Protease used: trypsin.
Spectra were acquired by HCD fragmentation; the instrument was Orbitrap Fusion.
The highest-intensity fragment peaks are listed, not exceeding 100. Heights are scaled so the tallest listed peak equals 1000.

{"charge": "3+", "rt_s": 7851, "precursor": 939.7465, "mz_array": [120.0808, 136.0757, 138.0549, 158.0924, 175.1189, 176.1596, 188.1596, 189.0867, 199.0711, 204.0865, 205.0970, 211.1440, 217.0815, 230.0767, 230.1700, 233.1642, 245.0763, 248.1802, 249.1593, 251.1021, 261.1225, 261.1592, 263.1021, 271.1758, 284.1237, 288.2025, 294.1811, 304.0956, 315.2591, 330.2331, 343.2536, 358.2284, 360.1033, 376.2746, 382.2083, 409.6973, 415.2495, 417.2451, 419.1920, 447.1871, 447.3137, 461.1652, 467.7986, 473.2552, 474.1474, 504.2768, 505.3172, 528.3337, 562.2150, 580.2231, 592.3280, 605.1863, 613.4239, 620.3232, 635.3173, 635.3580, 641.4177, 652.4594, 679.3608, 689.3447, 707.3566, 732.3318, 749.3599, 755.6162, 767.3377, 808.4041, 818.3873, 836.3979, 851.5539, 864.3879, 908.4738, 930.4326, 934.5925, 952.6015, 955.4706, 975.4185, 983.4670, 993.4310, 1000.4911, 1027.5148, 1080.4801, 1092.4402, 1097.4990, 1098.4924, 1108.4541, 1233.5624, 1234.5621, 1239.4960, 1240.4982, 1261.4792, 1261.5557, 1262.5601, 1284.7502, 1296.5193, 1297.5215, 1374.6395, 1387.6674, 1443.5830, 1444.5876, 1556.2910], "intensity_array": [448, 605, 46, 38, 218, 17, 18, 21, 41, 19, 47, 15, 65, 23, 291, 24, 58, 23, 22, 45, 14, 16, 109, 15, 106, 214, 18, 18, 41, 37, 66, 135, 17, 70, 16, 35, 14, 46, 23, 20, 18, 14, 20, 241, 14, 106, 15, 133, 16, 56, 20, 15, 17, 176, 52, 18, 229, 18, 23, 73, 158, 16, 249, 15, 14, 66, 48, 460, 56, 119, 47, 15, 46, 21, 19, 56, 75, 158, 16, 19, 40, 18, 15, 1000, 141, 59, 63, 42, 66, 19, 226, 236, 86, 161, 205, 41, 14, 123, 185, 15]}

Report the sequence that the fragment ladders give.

The neutral mass is 2816.218 Da for the 3+ precursor at m/z 939.7465.

y ions, from the C-terminus, starting at water plus a proton (19.018):
y1 175.1189: +156.1011 = R
y2 288.2025: +113.0836 = L/I
y3 417.2451: +129.0426 = E
y4 504.2768: +87.0317 = S
y5 635.3173: +131.0405 = M
y6 749.3599: +114.0426 = N
y7 864.3879: +115.0280 = D
y8 993.4310: +129.0431 = E
y9 1108.4541: +115.0231 = D
y10 1239.4960: +131.0419 = M
y11 1296.5193: +57.0233 = G
y12 1443.5830: +147.0637 = F
From the end of the y ladder to the whole peptide (MH+): 1373.64 = a stretch of undetermined residues

b series | from N-terminus | start H+ (1.007):
b1 358.2284: +357.2211 = Q with the terminal +229.16
b2 473.2552: +115.0268 = D
b3 620.3232: +147.0680 = F
b4 707.3566: +87.0334 = S
b5 836.3979: +129.0413 = E
b6 983.4670: +147.0691 = F
b7 1098.4924: +115.0254 = D
b8 1261.5557: +163.0633 = Y
b9 1374.6395: +113.0838 = L/I

The match is the peptide [TMT6plex]-QDFSEFDYIFGMDEDNMSELR. Its calculated mass is 2816.215 Da. The ladders do not distinguish L from I.

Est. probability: 0.99
Peaks accounted for: 120.08 immonium F, 136.08 immonium Y, 158.09 y1-NH3, 175.12 y1, 189.09 internal SE-CO, 199.07 internal SE-H2O, 205.10 internal FG, 217.08 internal SE, 230.08 internal DN, 230.17 whole tag, 233.16 internal IF-CO, 245.08 internal DE, 261.16 internal IF, 263.10 internal DF, 271.18 y2-NH3, 288.20 y2, 304.10 internal GMD, 330.23 a1, 358.23 b1, 360.10 internal DED, 417.25 y3, 473.26 b2, 474.15 internal DEDN, 504.28 y4, 592.33 a3, 620.32 b3, 635.32 y5, 679.36 a4, 689.34 b4-H2O, 707.36 b4, 732.33 y6-NH3, 749.36 y6, 808.40 a5, 818.39 b5-H2O, 836.40 b5, 864.39 y7, 955.47 a6, 975.42 y8-H2O, 983.47 b6, 993.43 y8, 1080.48 b7-H2O, 1098.49 b7, 1108.45 y9, 1233.56 a8, 1234.56 a8+i, 1239.50 y10, 1261.56 b8, 1262.56 b8+i, 1296.52 y11, 1297.52 y11+i, 1374.64 b9, 1443.58 y12, 1444.59 y12+i